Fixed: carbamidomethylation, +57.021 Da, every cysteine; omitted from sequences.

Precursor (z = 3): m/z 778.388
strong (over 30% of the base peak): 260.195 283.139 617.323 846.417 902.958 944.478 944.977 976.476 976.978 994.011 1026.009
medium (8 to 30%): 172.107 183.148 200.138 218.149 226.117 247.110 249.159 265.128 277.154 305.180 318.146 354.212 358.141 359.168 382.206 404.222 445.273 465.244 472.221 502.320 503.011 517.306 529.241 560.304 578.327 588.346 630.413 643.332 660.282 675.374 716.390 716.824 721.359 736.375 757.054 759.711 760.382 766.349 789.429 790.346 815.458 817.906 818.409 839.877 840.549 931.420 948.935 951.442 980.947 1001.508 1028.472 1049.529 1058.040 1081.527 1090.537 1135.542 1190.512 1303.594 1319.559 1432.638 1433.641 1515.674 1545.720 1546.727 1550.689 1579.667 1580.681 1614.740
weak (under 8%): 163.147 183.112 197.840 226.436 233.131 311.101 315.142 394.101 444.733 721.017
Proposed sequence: GPQVM(+15.99)LGYWQRPDATDEIIK
Probability correct: 99%
Close rivals: none close
Mods: oxidation on M5
Theoretical neutral mass: 2332.1522 Da
Explained intensity: 54%
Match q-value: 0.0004
Order not fixed by the main ion series: G1-Q3, Q10-R11, P12-D13, A14-D16, I19-K20
What each peak is: y14 2+ (846.42) | y16 2+ iso1 (976.98) | y15 2+ (902.96) | y16-CH4SO 2+ iso1 (944.98) | y16 2+ (976.48) | y17-CH4SO 2+ (994.01) | y2 (260.20) | y17 2+ (1026.01) | b3 (283.14) | y16-CH4SO 2+ (944.48) | a4 (354.21) | y9 (1001.51) | y12 2+ (736.38) | y18-NH3 2+ (1081.53) | y4 (502.32) | y7 (789.43) | p-CH4SO 3+ (757.05) | b4 (382.21) | y13 2+ iso1 (818.41) | y11 2+ (643.33) | b5 (529.24) | y13 2+ (817.91) | b6-CH4SO (578.33) | b5-CH4SO (465.24) | b18-H2O 2+ (1028.47) | b17 2+ (980.95) | internal-M(+15.99)LG (318.15) | internal-PQVM(+15.99) (472.22) | b3-H2O (265.13)

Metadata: Proteolytic enzyme: trypsin. Fragmentation: HCD; instrument: Orbitrap Fusion Lumos.